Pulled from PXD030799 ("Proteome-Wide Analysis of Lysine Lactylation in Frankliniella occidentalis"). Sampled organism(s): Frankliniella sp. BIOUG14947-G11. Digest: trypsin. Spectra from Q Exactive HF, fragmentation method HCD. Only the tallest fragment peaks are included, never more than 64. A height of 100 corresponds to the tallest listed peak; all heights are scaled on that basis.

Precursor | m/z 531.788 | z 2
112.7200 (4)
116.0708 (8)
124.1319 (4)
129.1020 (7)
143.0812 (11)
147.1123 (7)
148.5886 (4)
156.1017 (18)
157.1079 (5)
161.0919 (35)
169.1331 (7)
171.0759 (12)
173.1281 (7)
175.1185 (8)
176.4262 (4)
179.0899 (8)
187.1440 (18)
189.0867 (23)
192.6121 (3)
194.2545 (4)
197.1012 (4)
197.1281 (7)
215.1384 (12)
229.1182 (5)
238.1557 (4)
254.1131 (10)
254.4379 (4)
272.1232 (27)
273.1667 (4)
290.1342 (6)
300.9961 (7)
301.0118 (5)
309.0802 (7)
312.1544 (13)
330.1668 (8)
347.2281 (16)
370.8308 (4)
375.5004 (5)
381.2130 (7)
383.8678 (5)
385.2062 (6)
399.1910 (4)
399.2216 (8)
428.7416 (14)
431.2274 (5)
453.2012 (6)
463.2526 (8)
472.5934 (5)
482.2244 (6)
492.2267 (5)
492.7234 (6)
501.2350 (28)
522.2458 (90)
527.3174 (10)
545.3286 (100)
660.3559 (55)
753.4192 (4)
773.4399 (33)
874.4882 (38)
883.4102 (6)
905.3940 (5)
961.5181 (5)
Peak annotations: 129.1020 y1-H2O, 147.1123 y1, 161.0919 a2, 171.0759 b2-H2O, 187.1440 TL-CO internal, 189.0867 b2, 197.1281 TL-H2O internal, 215.1384 TL internal, 229.1182 LD internal, 272.1232 b3-H2O, 273.1667 y4²⁺, 290.1342 b3, 312.1544 TLD-H2O internal, 330.1668 TLD internal, 347.2281 y2, 381.2130 PTK[Lactyl]-H2O internal, 385.2062 b4-H2O, 399.2216 PTK[Lactyl] internal, 428.7416 y7-H2O²⁺, 527.3174 y4-H2O, 545.3286 y4, 660.3559 y5, 773.4399 y6, 874.4882 y7, 961.5181 y8
What it could be: {"TSTLDPTK[Lactyl]K": "90%"}
From protein: Cytochrome b-c1 complex subunit Rieske, mitochondrial (LOC113212205, A0A6J1T076)
Residues whose order the peaks leave open: P6-T7